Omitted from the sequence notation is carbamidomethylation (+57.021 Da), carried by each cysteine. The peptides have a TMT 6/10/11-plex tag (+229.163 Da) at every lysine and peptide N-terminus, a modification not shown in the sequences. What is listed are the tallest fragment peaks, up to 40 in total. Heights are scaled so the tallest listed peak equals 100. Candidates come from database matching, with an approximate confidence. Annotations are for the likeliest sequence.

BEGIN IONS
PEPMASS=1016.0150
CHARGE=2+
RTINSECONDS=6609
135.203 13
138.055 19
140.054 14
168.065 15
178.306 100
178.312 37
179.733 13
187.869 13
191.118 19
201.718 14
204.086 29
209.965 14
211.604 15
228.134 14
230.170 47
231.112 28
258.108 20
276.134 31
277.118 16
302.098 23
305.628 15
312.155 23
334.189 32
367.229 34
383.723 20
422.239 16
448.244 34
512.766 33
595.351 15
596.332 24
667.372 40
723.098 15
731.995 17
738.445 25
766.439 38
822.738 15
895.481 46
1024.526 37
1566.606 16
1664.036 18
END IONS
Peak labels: 367.229 [b(1) +H]; 596.332 [b(3) +TQ]; 667.372 [b(4) +A]; 766.439 [b(5) +V]; 895.481 [b(6) +E]; 1024.526 [b(7) +E]; 512.766 [b(7)^2+]; 276.134 [y(2)-H2O]; 277.118 [y(2)-NH3]; 738.445 [a(5)]; 230.170 [cleaved tag]
Peptide matches:
* HTQAVEELTEQLEQF | probable, 90%
Modifications: only the fixed ones; Molecular formula: C86[13C]4H140N21[15N]O31; Monoisotopic mass: 2030.0159 Da; Precursor error: -0.2 ppm; Bond coverage: 6 of 14; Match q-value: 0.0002; Protein: Myosin-11 (Myh11, O08638); Residues: 1201-1215; Neutral mass: 2030.015 Da; Specificity: one end was not made by the enzyme; Order taken from the database: T2-Q3, L8-F15

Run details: Sampled organism(s): Mus musculus. Jejunal tissue lysed by bead-beating, trypsin digested, TMT 6-plex labelled, C18 nanoLC 120 min gradient, Orbitrap Fusion Lumos with MS2 and MS3 (SPS) acquisition. Conditions of this sample: material: jejunal tissue. enzyme=trypsin. Note that the data were acquired on Orbitrap Fusion Lumos with HCD fragmentation.